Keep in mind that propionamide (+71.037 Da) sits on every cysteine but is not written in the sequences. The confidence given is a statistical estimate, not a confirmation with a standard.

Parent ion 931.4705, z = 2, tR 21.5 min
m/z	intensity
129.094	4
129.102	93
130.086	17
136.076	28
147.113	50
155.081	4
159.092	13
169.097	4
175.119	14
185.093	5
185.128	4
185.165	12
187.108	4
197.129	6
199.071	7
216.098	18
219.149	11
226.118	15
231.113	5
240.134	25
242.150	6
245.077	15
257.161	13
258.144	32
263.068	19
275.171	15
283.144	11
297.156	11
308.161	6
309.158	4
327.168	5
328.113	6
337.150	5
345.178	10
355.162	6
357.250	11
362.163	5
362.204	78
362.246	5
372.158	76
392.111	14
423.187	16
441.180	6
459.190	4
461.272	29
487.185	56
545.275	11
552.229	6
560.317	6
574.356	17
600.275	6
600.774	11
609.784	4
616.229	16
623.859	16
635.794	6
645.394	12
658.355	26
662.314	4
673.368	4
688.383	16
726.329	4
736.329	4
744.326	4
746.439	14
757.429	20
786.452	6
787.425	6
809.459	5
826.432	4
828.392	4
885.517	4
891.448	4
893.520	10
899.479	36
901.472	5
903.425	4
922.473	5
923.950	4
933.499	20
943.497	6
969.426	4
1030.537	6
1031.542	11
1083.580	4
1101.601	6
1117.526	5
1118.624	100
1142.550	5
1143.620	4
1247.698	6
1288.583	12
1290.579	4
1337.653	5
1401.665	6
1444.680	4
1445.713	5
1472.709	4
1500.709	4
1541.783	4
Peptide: (pyro)-QLM(ox)DEKPQFTALVSQK
Probability: 99%
Mass error: -1.5 ppm
Intensity explained: 67%
Bonds covered: 12 of 15
Protein: Spectrin beta chain, erythrocytic (SPTB, P11277)
Protein positions: 1338-1353
Organism: Homo sapiens
Measured neutral mass: 1860.926 Da
Residues the ladder does not order: Q1-M3, P7-Q8
Assigned peaks: 129.102 (y1-H2O+), 130.086 (y1-NH3+), 147.113 (y1+), 169.097 (internal VS-H2O), 185.128 (internal AL), 187.108 (internal VS), 197.129 (a2+), 216.098 (internal SQ), 226.118 (internal PQ), 245.077 (internal DE), 257.161 (y2-H2O+), 258.144 (y2-NH3+), 263.068 (internal M(ox)D), 275.171 (y2+), 308.161 (b3-CH4SO+), 345.178 (y3-NH3+), 362.204 (y3+), 372.158 (b3+), 392.111 (internal M(ox)DE), 423.187 (b4-CH4SO+), 459.190 (a4+), 461.272 (y4+), 487.185 (b4+), 545.275 (internal PQFTA), 552.229 (b5-CH4SO+), 574.356 (y5+), 600.275 (b10-H2O++), 616.229 (b5+), 623.859 (y11++), 635.794 (b11-H2O++), 645.394 (y6+), 658.355 (internal PQFTAL), 688.383 (y12++), 744.326 (b6+), 746.439 (y7+), 893.520 (y8+), 922.473 (parent-H2O++), 969.426 (b8+), 1101.601 (y10-NH3+), 1118.624 (y10+), 1288.583 (b11+), 1401.665 (b12+)

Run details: Sample organism: Homo sapiens. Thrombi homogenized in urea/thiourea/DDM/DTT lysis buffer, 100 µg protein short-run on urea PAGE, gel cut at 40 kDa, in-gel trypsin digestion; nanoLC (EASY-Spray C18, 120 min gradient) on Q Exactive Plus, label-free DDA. Sample details: material: cerebral thrombus; clinical group: acute ischemic stroke with large vessel occlusion; treatment: mechanical thrombectomy; extract: gel portion 130-40 kDa, in-gel tryptic digest. Protease for the digest: trypsin. Fragmentation: HCD.